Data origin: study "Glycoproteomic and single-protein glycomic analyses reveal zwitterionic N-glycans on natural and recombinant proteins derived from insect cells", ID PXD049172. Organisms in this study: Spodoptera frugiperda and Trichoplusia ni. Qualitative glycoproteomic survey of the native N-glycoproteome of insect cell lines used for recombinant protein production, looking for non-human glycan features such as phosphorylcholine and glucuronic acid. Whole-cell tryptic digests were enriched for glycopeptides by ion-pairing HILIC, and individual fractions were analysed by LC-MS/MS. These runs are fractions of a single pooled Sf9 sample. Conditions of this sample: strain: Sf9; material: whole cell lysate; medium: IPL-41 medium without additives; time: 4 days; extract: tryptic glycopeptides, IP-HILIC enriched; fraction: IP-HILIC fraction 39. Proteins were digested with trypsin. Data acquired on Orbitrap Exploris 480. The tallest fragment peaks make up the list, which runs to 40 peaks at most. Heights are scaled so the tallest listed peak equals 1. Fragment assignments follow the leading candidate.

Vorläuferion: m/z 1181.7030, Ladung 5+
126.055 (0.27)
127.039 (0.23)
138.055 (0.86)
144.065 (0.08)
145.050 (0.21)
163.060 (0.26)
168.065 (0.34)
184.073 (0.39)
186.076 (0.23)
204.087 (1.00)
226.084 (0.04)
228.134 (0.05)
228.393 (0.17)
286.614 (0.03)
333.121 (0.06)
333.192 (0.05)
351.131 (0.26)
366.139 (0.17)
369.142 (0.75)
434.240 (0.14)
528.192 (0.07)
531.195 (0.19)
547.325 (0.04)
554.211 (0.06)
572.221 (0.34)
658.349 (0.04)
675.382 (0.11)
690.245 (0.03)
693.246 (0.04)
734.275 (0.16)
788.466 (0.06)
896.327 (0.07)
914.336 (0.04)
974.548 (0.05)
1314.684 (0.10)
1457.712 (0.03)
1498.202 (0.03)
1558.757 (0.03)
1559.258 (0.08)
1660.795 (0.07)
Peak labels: no assignments
Call: not identified